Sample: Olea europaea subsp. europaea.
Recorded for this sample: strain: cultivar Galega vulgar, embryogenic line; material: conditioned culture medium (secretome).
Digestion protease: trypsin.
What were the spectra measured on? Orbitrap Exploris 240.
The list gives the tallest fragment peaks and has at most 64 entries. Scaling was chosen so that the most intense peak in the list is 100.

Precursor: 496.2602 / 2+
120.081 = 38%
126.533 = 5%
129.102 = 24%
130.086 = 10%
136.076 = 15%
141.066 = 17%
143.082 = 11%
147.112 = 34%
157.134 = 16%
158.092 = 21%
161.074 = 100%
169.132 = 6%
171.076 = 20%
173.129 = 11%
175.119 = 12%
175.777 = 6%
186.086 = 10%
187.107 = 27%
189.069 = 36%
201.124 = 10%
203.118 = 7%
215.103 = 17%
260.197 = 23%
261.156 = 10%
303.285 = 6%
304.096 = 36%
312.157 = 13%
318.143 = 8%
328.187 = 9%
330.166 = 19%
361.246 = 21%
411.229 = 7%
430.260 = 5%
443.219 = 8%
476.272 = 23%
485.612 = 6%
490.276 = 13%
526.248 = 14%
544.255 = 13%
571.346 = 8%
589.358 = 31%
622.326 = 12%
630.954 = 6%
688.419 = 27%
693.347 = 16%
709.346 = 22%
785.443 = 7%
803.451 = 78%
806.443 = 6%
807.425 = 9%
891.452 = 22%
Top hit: GMDVIDTIK
Match confidence: 99%
Share of listed intensity explained: 58%; Backbone bonds with an ion: 7 of 8; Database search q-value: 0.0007; From protein: Peroxidase (OLEA9_A060089, A0A8S0RBM1); Measured neutral mass: 990.506 Da
Fragment annotation:
147.112 → y1 +K
260.197 → y2 +I
361.246 → y3 +T
476.272 → y4 +D
589.358 → y5 +I
688.419 → y6 +V
803.451 → y7 +D
189.069 → b2 +GM
304.096 → b3 +D
129.102 → y1-H2O
130.086 → y1-NH3
571.346 → y5-H2O
785.443 → y7-H2O
161.074 → a2
187.107 → int DV-CO
215.103 → int DV
312.157 → int IDT-H2O
328.187 → int DVI
330.166 → int IDT